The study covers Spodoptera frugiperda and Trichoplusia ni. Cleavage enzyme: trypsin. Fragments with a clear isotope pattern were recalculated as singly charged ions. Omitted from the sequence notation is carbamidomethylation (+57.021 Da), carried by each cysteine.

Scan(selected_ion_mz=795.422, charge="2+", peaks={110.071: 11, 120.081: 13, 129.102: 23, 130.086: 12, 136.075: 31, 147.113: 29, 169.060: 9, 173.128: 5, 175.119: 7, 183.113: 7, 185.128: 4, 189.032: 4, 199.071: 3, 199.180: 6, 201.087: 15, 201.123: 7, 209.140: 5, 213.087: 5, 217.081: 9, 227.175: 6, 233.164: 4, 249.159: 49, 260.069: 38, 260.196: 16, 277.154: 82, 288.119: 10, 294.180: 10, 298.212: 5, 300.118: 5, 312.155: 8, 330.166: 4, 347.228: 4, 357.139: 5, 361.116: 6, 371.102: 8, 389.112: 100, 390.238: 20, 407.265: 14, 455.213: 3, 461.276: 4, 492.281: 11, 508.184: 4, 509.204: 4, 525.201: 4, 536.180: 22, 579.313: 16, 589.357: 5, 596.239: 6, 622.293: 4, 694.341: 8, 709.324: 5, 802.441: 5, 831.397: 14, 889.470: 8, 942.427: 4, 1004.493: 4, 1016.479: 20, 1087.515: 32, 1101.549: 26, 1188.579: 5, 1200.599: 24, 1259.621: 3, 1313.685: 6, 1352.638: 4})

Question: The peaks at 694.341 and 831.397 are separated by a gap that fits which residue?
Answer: Here the gap is 137.056, a match for histidine (H) with its residue mass of 137.059.

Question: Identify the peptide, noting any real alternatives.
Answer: LYILAGQHDSPTFK
P(correct): 0.99

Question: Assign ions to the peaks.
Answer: {"110.071": "imm H", "120.081": "imm F", "129.102": "y1-18", "130.086": "y1-17", "136.075": "imm Y", "147.113": "y1", "185.128": "int. LA", "199.180": "int. IL-28", "227.175": "int. IL", "249.159": "a2", "277.154": "b2", "294.180": "y2", "298.212": "int. ILA", "300.118": "int. DSP", "390.238": "b3", "461.276": "int. YILA", "492.281": "y4", "579.313": "y5", "694.341": "y6", "831.397": "y7", "942.427": "y8-17", "1016.479": "y9", "1087.515": "y10", "1200.599": "y11", "1313.685": "y12"}

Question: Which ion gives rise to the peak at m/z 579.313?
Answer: m/z 579.313 represents y5, namely the last 5 residues (SPTFK), charge 1+.